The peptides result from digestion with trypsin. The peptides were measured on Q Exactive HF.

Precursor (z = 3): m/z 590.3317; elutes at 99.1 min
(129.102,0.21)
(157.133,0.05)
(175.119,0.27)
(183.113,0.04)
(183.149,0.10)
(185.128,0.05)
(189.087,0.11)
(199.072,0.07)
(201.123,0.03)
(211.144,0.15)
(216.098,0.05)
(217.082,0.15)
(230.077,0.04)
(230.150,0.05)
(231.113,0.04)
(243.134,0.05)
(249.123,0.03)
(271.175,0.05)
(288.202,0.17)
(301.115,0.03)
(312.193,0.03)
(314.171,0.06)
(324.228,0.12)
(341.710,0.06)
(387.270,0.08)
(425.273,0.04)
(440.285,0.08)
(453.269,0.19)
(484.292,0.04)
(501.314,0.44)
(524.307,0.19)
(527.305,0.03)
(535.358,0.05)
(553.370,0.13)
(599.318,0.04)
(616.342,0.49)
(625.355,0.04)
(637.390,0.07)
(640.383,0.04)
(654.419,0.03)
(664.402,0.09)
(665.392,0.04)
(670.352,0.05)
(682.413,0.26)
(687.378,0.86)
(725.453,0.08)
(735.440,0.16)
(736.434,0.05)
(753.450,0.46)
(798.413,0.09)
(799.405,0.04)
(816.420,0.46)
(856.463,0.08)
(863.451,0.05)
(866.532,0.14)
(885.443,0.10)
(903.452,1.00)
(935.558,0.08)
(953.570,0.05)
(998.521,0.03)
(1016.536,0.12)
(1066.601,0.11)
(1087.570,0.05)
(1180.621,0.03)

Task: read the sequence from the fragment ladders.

The precursor is at m/z 590.3317, its charge is 3+, and its neutral mass is 1767.973 Da.

y fragments, read from the C-terminus, starting with one water and one proton (19.018):
y1 175.119: +156.101 = R
y2 288.202: +113.083 = L/I
y3 387.270: +99.068 = V
y4 501.314: +114.044 = N
y5 616.342: +115.028 = D
y6 687.378: +71.036 = A
y7 816.420: +129.042 = E
y8 903.452: +87.032 = S
y9 1016.536: +113.084 = L/I
y10 1087.570: +71.034 = A
Whole peptide (MH+) minus the last y ion: 681.41 = residues not identified by this step

Here is the b series, read from the N-terminus and starting from a proton (1.007):
b2 230.150: +229.143 = a mass that would fit K + T
b4 440.285: +210.135 = a mass that would fit L/I + P
b5 553.370: +113.085 = L/I
b6 682.413: +129.043 = E
b7 753.450: +71.037 = A
b8 866.532: +113.082 = L/I
b9 953.570: +87.038 = S

Putting the steps together: <gap 229.143><gap 210.135>LEALSEADNVLR. This is not a full sequence. Leu and Ile weigh the same, so both are written L.

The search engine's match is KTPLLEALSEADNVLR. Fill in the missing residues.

- KT: calculated 229.143, observed 229.143
- PL: calculated 210.137, observed 210.135
Whole peptide: calculated 1767.973 Da, measured 1767.973.

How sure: 99%
Interpreted peaks: [(157.133, "internal-AL-28"), (175.119, "y1"), (183.113, "internal-LS-18"), (183.149, "internal-PL-28"), (185.128, "internal-AL"), (189.087, "internal-SE-28"), (199.072, "internal-SE-18"), (201.123, "internal-LS"), (211.144, "internal-PL"), (217.082, "internal-SE"), (230.077, "internal-DN"), (230.150, "b2"), (243.134, "internal-LE"), (271.175, "y2-17"), (288.202, "y2"), (301.115, "internal-ADN"), (312.193, "internal-TPL"), (314.171, "internal-LEA"), (324.228, "internal-PLL"), (341.710, "b6^2"), (387.270, "y3"), (425.273, "internal-TPLL"), (440.285, "b4"), (453.269, "internal-PLLE"), (484.292, "y4-17"), (501.314, "y4"), (524.307, "internal-PLLEA"), (535.358, "b5-18"), (553.370, "b5"), (599.318, "y5-17"), (616.342, "y5"), (637.390, "internal-PLLEAL"), (654.419, "a6"), (664.402, "b6-18"), (665.392, "b6-17"), (670.352, "y6-17"), (682.413, "b6"), (687.378, "y6"), (725.453, "a7"), (735.440, "b7-18"), (753.450, "b7"), (798.413, "y7-18"), (816.420, "y7"), (866.532, "b8"), (885.443, "y8-18"), (903.452, "y8"), (935.558, "b9-18"), (953.570, "b9"), (998.521, "y9-18"), (1016.536, "y9"), (1087.570, "y10")]